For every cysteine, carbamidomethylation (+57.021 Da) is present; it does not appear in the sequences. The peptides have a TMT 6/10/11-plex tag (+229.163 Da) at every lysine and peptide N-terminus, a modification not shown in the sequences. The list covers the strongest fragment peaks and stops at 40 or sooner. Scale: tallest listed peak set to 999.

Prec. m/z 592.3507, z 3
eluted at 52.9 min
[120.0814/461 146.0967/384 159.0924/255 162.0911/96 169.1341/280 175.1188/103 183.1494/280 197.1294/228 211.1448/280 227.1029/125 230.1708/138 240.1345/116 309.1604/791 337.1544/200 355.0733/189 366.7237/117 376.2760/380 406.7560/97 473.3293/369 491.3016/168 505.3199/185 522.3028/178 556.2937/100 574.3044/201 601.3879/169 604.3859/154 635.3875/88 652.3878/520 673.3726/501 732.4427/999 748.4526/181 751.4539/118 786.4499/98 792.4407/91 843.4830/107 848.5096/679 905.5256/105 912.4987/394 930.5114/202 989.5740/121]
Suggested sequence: QESVLGSIPLLSFR [99%]
Modified residues: only the fixed ones | Chemical formula: C78[13C]4H136N19[15N]O23 | Precursor error: +6.2 ppm | Bonds covered: 9 of 13 | From protein: Pleckstrin homology domain containing A6 (Plekha6, A0A8I6AI30) | Organism: Rattus norvegicus | Neutral mass: 1774.030 Da | Residues whose order the peaks leave open: Q1-S3, L11-F13
Assigned peaks:
175.1188	y(1)
522.3028	y(4)
635.3875	y(5)
732.4427	y(6)
366.7237	y(6)²⁺
989.5740	y(9)
574.3044	b(3)
673.3726	b(4)
786.4499	b(5)
843.4830	b(6)
930.5114	b(7)
556.2937	b(3)-H2O
912.4987	b(7)-H2O
120.0814	imm(F)
230.1708	cleaved tag

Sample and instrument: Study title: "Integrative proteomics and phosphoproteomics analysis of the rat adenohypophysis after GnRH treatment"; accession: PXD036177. Sampled organism(s): Rattus norvegicus. Recorded for this sample: material: adenohypophysis; multiplexed conditions: negative control and GnRH (gonadorelin) treated. The enzyme used for digestion was trypsin. The measurements used Q Exactive HF as the mass spectrometer and HCD for fragmentation.